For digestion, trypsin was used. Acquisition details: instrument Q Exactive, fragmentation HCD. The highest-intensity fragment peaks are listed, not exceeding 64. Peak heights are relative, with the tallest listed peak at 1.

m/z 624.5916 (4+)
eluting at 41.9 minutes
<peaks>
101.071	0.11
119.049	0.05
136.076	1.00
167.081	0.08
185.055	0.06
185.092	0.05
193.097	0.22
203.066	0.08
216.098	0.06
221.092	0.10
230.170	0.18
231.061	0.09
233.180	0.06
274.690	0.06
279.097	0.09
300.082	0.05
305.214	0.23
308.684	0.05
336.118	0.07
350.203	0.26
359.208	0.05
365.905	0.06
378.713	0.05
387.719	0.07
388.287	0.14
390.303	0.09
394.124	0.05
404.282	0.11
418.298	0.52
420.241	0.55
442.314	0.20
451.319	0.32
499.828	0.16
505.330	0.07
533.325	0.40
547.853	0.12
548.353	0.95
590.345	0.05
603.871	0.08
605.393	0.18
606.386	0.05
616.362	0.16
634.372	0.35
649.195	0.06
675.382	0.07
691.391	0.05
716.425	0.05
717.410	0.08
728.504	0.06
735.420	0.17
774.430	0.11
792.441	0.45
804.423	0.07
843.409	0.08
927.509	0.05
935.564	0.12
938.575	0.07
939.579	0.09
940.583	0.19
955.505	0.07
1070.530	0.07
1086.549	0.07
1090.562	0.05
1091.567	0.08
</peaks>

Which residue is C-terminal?
The residue is lysine (K).

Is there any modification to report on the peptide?
Yes, modified as follows: a TMTpro tag on the N-terminus, a TMTpro tag on K13 and a TMTpro tag on K14.

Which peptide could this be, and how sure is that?
(tmtpro)-DLTTGYDDSQPDK(tmtpro)K(tmtpro) (near certain)

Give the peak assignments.
451.319,y1
442.314,y2 2+
499.828,y3 2+
548.353,y4 2+
365.905,y4 3+
420.241,b1
533.325,b2
634.372,b3
735.420,b4
792.441,b5
955.505,b6
1070.530,b7
603.871,y5-NH3 2+
616.362,b3-H2O
717.410,b4-H2O
774.430,b5-H2O
505.330,a2
927.509,a6
185.055,internal DS-H2O
193.097,internal GY-CO
203.066,internal DS
216.098,internal SQ
221.092,internal GY
231.061,internal DD
279.097,internal YD
336.118,internal GYD
394.124,internal YDD
101.071,Imm-Q
136.076,Imm-Y
305.214,tag ion

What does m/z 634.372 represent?
m/z 634.372 represents b3, namely the first 3 residues (DLT), charge 1+.

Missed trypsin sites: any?
1 missed, following K13.

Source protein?
Phosphopentomutase (PGM2, Q96G03), residues 520 to 533.